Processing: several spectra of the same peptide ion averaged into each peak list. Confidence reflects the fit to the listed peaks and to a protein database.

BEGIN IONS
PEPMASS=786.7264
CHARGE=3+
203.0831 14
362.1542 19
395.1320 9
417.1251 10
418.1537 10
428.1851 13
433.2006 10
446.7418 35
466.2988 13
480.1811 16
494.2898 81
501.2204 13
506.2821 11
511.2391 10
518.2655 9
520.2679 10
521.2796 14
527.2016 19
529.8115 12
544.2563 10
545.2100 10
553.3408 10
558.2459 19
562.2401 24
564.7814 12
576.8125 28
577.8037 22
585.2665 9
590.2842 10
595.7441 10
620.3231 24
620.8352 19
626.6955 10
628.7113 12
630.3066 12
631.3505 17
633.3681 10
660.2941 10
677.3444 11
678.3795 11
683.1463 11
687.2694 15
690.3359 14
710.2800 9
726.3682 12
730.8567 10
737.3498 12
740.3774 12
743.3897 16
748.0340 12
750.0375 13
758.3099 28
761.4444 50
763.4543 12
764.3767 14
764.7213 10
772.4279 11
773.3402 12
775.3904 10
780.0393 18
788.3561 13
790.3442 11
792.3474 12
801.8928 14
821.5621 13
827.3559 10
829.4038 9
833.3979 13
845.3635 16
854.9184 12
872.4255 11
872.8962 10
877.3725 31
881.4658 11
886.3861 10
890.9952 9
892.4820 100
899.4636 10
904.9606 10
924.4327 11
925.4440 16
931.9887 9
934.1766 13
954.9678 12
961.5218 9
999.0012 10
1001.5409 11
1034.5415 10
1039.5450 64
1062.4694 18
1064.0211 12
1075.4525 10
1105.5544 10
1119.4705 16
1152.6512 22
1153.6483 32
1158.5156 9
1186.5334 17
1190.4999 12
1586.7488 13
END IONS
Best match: IPPSVPGIMFLSGGQSEVEATQN
Estimated probability: 0.99
Competing matches: none
PTMs: none; Formula: C103H164N26O35S; Calculated monoisotopic mass: 2357.1573 Da; Bond coverage: 12 of 22; Order not shown by the fragments: I1-V5, P6-I8, G14-Q15, E17-V18, T21-N23
Annotation: 362.1542 is y3 | 433.2006 is y4 | 466.2988 is a5 | 494.2898 is b5 | 545.2100 is y5-NH3 | 562.2401 is y5 | 761.4444 is b8 | 790.3442 is y7 | 877.3725 is y8 | 892.4820 is b9 | 1039.5450 is b10 | 1062.4694 is y10 | 1119.4705 is y11 | 1152.6512 is b11

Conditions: Sample organism: Zea mays. The spectra were recorded with CID fragmentation.